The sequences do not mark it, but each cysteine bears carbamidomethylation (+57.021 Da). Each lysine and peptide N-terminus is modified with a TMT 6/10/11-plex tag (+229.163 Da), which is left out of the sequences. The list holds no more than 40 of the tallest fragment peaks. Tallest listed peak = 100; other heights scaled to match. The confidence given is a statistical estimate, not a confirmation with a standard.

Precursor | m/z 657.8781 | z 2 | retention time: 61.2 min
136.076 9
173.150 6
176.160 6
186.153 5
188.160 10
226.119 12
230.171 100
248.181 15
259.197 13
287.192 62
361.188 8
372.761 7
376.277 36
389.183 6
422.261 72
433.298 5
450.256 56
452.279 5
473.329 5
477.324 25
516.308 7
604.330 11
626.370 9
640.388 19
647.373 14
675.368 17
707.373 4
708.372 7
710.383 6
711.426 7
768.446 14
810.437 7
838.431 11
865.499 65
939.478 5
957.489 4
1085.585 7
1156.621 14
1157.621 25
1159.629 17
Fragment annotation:
y1 +K 376.277
y2 +T 477.324
y3 +Y 640.388
y4 +A 711.426
y5 +G 768.446
y6 +P 865.499
b1 +G 287.192
b2 +Y 450.256
b4 +PG 604.330
b5 +A 675.368
b6 +Y 838.431
b7 +T 939.478
a1 259.197
a2 422.261
a5 647.373
a6 810.437
int. PGA 226.119
int. YPGA 389.183
Y immonium 136.076
cleaved tag 230.171
ID: GYPGAYTK, 0.99
PTMs: only the fixed ones | Elemental formula: C56[13C]8H97N11[15N]2O16 | Precursor mass error: +2.4 ppm | Share of listed intensity explained: 76% | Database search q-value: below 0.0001 | Measured neutral mass: 1313.742 Da | Residues the ladder does not order: none

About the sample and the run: Origin (species): Mus musculus. Peptides were generated by digestion with trypsin. Instrument used: Orbitrap Fusion Lumos.